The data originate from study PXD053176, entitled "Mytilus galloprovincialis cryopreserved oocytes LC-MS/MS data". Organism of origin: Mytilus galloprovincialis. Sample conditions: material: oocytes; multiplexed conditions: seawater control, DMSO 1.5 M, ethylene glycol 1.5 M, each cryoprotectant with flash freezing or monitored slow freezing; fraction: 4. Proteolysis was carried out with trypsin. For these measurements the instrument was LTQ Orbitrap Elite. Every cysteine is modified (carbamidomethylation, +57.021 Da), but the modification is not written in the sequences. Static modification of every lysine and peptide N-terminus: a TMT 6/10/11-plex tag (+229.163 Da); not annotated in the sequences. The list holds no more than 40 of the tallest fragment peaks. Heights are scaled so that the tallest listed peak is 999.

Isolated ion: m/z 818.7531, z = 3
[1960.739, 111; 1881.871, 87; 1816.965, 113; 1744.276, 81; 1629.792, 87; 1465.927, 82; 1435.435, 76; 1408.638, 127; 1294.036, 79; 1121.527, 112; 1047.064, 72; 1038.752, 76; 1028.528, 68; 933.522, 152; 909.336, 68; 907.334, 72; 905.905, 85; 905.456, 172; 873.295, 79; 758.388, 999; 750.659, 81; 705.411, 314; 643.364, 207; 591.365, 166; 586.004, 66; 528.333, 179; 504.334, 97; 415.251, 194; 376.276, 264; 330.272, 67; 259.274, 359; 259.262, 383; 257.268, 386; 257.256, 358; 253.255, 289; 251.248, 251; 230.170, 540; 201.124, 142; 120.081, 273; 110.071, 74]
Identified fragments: 376.28: y1+, 504.33: y2+, 591.37: y3+, 705.41: y4+, 933.52: y6+, 415.25: b2+, 528.33: b3+, 643.36: b4+, 758.39: b5+, 905.46: b6+, 1121.53: b8+, 1408.64: b11+, 120.08: imm F, 230.17: tag ion
Proposed peptide: GQLDDFESTADIDINSQK (99%)
Modifications: only the fixed ones | Precursor mass error: +1.9 ppm | Bonds covered: 12 of 17 | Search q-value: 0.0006 | Protein: VWFD domain-containing protein (MGAL_10B092382A, A0A8B6HNF8) | Residues: 373-390 | Organism: Mytilus galloprovincialis | Observed mass: 2453.237 Da | Residues whose order the peaks leave open: G1-Q2, E7-S8, T9-D11, D13-I14